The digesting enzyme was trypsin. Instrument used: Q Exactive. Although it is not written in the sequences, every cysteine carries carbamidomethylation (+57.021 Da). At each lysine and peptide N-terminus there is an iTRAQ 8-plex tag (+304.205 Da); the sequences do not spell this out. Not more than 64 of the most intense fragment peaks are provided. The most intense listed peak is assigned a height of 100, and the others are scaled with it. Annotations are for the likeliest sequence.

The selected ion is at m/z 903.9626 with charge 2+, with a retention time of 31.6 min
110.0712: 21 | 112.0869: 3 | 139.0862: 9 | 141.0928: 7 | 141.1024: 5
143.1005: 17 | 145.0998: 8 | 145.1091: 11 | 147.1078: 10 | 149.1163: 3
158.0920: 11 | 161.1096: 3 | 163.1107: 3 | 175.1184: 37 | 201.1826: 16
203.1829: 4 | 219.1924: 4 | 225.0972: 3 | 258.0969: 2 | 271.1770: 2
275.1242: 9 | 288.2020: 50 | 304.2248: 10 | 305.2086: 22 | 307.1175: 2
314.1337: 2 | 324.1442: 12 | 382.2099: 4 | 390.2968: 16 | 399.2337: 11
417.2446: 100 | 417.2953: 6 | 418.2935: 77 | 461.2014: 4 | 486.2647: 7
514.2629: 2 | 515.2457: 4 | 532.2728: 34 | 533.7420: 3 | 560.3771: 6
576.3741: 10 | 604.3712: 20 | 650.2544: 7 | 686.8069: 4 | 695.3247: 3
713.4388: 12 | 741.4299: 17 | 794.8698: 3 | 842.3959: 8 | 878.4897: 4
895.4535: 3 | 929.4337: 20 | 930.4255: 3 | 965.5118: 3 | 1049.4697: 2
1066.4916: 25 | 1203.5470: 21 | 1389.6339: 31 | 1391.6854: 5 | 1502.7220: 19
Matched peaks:
* 175.1184 = y1+ +R
* 288.2020 = y2+ +L
* 417.2446 = y3+ +E
* 532.2728 = y4+ +N(deam)
* 695.3247 = y5+ +Y
* 842.3959 = y6+ +F
* 929.4337 = y7+ +S
* 1066.4916 = y8+ +H
* 533.7420 = y8++
* 1203.5470 = y9+ +H
* 1389.6339 = y10+ +W
* 418.2935 = b1+ +I
* 604.3712 = b2+ +W
* 741.4299 = b3+ +H
* 878.4897 = b4+ +H
* 965.5118 = b5+ +S
* 158.0920 = y1-NH3+
* 271.1770 = y2-NH3+
* 399.2337 = y3-H2O+
* 514.2629 = y4-H2O+
* 515.2457 = y4-NH3+
* 1049.4697 = y8-NH3+
* 686.8069 = y10-NH3++
* 390.2968 = a1+
* 576.3741 = a2+
* 713.4388 = a3+
* 895.4535 = p-NH3++
* 225.0972 = HS internal
* 275.1242 = HH internal
* 324.1442 = WH internal
* 461.2014 = WHH internal
* 110.0712 = immonium H
* 112.0869 = immonium R-NH3
* 305.2086 = cleaved tag
Proposed peptide: IWHHSFYN(deam)ELR (near certain)
Modified residues: deamidation on N8; Formula: C78[13C]7H119N22[15N]O21; Theoretical neutral mass: 1805.9156 Da; Error: -2.7 ppm; Intensity explained: 77%; Backbone bonds with an ion: 10 of 10